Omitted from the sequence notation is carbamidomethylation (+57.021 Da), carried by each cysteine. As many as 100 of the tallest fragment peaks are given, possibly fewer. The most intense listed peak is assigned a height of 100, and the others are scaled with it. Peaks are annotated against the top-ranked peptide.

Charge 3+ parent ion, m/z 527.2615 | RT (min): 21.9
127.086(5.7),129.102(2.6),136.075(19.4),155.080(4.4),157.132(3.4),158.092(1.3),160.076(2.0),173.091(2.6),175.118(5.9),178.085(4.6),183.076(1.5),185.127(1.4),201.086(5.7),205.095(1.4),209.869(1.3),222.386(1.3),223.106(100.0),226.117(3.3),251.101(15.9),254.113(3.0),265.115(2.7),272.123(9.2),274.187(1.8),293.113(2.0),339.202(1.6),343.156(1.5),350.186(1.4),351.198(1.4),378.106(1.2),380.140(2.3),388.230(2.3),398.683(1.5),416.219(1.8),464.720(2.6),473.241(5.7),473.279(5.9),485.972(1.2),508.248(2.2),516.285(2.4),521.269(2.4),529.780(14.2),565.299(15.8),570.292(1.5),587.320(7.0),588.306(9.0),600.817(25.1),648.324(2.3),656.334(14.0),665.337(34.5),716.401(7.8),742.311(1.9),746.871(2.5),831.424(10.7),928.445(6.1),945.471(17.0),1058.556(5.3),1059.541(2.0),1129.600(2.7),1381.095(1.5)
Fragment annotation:
y(1) +R	175.118
y(2) +V	274.187
y(4) +AQ	473.279
y(5) +D	588.306
y(6) +K	716.401
y(7) +D	831.424
y(7)²⁺	416.219
y(8) +N	945.471
y(8)²⁺	473.241
y(9) +L	1058.556
y(9)²⁺	529.780
y(10) +A	1129.600
y(10)²⁺	565.299
y(11)²⁺ +A	600.817
y(12)²⁺ +E	665.337
y(13)²⁺ +Y	746.871
b(2) +SY	251.101
b(3) +E	380.140
y(1)-NH3	158.092
y(5)-H2O	570.292
y(6)-NH3²⁺	350.186
y(8)-NH3	928.445
y(8)-NH3²⁺	464.720
y(9)-NH3²⁺	521.269
y(12)-H2O²⁺	656.334
a(2)	223.106
internal AL-CO	157.132
internal EA-CO	173.091
internal EA-H2O	183.076
internal AL	185.127
internal EA	201.086
internal EAA-H2O	254.113
internal YE-CO	265.115
internal EAA	272.123
internal YE	293.113
internal LND	343.156
immonium Y	136.075
Candidates, best first:
1. SYEAALNDKDAQVR (confidence 99%)
Mods: none
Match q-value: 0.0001
Protein: Intermediate filament protein ifa-3 (ifa-3, Q21065)
Protein positions: 370-383
Measured neutral mass: 1578.763 Da
Residues whose order the peaks leave open: A11-Q12

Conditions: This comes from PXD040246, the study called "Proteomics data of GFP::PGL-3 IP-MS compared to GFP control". Taxon: Caenorhabditis elegans. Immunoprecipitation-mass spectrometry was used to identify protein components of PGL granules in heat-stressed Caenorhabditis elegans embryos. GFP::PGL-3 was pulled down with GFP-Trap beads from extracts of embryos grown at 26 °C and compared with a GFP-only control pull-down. The sample: material: embryos; treatment: heat stress (26 °C); extract: GFP-Trap immunoprecipitation. Protease used: trypsin. Fragmentation: HCD; instrument: Orbitrap Exploris 480.